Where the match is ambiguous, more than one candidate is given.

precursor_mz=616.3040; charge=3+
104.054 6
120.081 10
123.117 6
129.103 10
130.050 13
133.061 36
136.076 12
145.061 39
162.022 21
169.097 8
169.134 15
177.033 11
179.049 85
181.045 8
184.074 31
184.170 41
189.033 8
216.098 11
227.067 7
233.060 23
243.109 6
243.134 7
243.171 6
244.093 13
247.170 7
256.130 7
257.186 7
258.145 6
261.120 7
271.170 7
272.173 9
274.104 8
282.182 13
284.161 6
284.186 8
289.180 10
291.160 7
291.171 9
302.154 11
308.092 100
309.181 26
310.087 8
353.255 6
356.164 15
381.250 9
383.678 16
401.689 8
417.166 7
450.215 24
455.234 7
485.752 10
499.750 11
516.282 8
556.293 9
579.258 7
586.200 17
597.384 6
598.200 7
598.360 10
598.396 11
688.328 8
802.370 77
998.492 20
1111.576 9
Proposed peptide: (ac)-STARTENPVIMGLSSQN (confidence 99%)
PTMs: acetylation on the N-terminus | Molecular formula: C75H127N23O29S | Theoretical neutral mass: 1845.8891 Da | Explained intensity: 27% | Backbone bonds with an ion: 8 of 16 | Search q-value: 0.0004 | From protein: Probable ATP-dependent RNA helicase DDX6 (Ddx6, P54823) | Measured neutral mass: 1845.890 Da | Order not fixed by the main ion series: T2-E6, M11-S15
Annotated peaks:
133.061  y1
261.120  y2
130.050  b1
688.328  b6
802.370  b7
401.689  b7++
450.215  b8++
998.492  b9
499.750  b9++
1111.576  b10
556.293  b10++
243.109  y2-H2O
244.093  y2-NH3
258.145  GLS internal
302.154  IMG internal
104.054  immonium M

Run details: The sample comes from Mus musculus. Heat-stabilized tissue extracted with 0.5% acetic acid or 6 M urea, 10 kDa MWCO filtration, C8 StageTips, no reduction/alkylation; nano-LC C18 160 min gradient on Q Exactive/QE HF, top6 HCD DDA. Measurement was carried out with no protease digestion. Fragmentation type: HCD.